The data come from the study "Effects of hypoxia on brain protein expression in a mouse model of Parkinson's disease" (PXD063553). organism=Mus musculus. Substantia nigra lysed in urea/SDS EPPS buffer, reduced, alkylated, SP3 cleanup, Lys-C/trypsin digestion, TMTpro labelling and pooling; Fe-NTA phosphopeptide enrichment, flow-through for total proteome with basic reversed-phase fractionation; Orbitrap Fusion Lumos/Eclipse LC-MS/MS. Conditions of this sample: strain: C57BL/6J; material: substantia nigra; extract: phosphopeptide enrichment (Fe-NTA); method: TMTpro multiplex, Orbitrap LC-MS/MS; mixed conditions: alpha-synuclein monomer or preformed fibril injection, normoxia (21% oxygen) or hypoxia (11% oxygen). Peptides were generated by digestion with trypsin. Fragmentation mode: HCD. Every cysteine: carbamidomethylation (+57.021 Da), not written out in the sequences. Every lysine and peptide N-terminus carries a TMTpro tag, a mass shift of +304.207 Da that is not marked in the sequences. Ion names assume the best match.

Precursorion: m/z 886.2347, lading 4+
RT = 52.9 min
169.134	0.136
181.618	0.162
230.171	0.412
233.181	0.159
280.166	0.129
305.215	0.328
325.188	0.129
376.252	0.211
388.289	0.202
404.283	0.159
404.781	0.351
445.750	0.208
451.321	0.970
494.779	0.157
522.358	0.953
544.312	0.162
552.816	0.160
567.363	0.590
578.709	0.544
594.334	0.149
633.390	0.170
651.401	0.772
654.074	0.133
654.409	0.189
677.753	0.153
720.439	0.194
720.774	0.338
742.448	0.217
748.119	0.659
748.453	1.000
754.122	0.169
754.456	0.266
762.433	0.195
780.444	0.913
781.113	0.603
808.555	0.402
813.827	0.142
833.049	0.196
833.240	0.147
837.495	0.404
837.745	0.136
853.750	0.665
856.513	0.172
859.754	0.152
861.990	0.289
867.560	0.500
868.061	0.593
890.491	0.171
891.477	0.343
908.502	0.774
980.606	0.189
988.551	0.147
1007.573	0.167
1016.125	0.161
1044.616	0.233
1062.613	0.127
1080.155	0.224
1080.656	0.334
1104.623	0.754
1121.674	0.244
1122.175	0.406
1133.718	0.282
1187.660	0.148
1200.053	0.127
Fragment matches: whole tag at 305.215 | int(PVQ) at 325.188 | b1+ at 376.252 | b2++ at 404.781 | y5-H2O++ at 445.750 | y1+ at 451.321 | y2+ at 522.358 | y7++ at 552.816 | b5++ at 567.363 | y8-H3PO4++ at 594.334 | y3-H2O+ at 633.390 | y3+ at 651.401 | y4-H2O+ at 762.433 | y4+ at 780.444 | b2+ at 808.555 | b7++ at 833.049 | b8-H3PO4++ at 867.560 | b8-H3PO4++ iso1 at 868.061 | y5-H2O+ at 890.491 | y5-NH3+ at 891.477 | y5+ at 908.502 | b10-H3PO4++ at 980.606 | y6+ at 1007.573 | b11-H3PO4++ at 1016.125 | b12-H3PO4++ at 1080.155 | b12-H3PO4++ iso1 at 1080.656 | y7+ at 1104.623 | b5+ at 1133.718 | y8-H3PO4+ at 1187.660
Best match: AKPLDVKS[+79.9663]PEAQT[+79.9663]PVQEEAK, probability 99%
Mods: phosphorylation on S8 and phosphorylation on T13; Matched intensity: 54%; Bonds covered: 11 of 19; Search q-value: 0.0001; Protein: Neurofilament heavy polypeptide (Nefh, P19246); Protein positions: 827-846